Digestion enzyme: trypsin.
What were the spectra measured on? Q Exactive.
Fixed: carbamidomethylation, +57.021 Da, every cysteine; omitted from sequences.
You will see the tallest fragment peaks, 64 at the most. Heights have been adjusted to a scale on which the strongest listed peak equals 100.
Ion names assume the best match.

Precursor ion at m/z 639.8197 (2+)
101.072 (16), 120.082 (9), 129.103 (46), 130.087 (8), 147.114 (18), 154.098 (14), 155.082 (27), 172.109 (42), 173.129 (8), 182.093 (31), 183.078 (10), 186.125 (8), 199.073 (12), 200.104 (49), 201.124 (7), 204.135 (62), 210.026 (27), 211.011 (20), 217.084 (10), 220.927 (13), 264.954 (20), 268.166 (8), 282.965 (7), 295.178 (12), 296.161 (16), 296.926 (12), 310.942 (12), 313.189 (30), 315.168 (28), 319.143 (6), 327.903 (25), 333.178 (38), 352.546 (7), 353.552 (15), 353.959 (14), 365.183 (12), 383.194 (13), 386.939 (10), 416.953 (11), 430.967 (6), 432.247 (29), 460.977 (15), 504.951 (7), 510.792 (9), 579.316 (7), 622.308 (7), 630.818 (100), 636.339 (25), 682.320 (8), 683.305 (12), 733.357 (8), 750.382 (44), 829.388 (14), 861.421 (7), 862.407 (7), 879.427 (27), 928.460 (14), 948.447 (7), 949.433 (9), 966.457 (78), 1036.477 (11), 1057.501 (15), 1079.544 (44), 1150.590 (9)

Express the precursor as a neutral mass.
First m/z − 1.00728, then × 2: 1277.625 Da.

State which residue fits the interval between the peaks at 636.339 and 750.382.
Measured gap 114.043 versus residue mass 114.043: a match to asparagine (N).

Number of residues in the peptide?
Peptide length = 12 residues.

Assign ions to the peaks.
147.114: y1 +K
204.135: y2 +G
333.178: y3 +E
432.247: y4 +V
579.316: y5 +F
636.339: y6 +G
750.382: y7 +N
879.427: y8 +E
966.457: y9 +S
1079.544: y10 +L
1150.590: y11 +A
200.104: b2 +QA
313.189: b3 +L
129.103: y1-H2O
130.087: y1-NH3
186.125: y2-H2O
315.168: y3-H2O
733.357: y7-NH3
861.421: y8-H2O
948.447: y9-H2O
949.433: y9-NH3
182.093: b2-H2O
183.078: b2-NH3
295.178: b3-H2O
296.161: b3-NH3
383.194: b4-NH3
682.320: b7-H2O
683.305: b7-NH3
829.388: b8-H2O
928.460: b9-H2O
1057.501: b10-H2O
101.072: a1
172.109: a2
630.818: parent-H2O 2+
173.129: LS-CO internal
199.073: SE-H2O internal
201.124: LS internal
217.084: SE internal
319.143: NGF internal
120.082: imm F

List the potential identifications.
QALSENGFVEGK
Probability correct: 99%

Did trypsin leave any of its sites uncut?
None were missed.

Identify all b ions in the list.
b2 and b3.